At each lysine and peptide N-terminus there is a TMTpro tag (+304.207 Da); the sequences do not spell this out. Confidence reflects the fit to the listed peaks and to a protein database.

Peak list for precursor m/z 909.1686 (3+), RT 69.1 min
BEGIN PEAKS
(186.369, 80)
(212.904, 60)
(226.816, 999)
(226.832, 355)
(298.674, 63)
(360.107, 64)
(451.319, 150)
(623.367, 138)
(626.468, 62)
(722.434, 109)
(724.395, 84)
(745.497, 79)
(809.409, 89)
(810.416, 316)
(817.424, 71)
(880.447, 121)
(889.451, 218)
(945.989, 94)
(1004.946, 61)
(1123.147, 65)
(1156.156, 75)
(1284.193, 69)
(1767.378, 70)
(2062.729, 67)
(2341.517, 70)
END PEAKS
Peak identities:
451.319 → y1 +K
623.367 → y3 +GD
722.434 → y4 +V
724.395 → b7++
817.424 → b9++ +AD
889.451 → b11++ +GS
945.989 → b12++ +L
880.447 → b11-H2O++
Peptide call: EKYTGMEADGSLLVGDK
Reliability: good, 90%
Chemical formula: C101[13C]21H200N22[15N]6O38S
Monoisotopic mass: 2724.4826 Da
Matched intensity: 27%
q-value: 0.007
Source protein: Biotin--synthetase (birA, Q6MJL2)
Protein's organism: Bdellovibrio bacteriovorus
Observed mass: 2724.484 Da

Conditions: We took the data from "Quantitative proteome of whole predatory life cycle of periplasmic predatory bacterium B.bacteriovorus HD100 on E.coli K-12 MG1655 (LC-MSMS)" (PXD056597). Sample source (organism): Bdellovibrio bacteriovorus HD100. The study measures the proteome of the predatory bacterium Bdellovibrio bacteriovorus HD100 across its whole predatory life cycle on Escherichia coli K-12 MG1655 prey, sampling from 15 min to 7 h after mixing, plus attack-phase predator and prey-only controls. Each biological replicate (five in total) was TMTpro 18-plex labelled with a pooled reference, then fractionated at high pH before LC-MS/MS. The sample: strain: HD100 and K-12 MG1655; material: cell pellet; genotype: wild type; medium: Ca/HEPES buffer. Protease for the digest: trypsin. Tandem mass spectra were obtained on Orbitrap Fusion Lumos.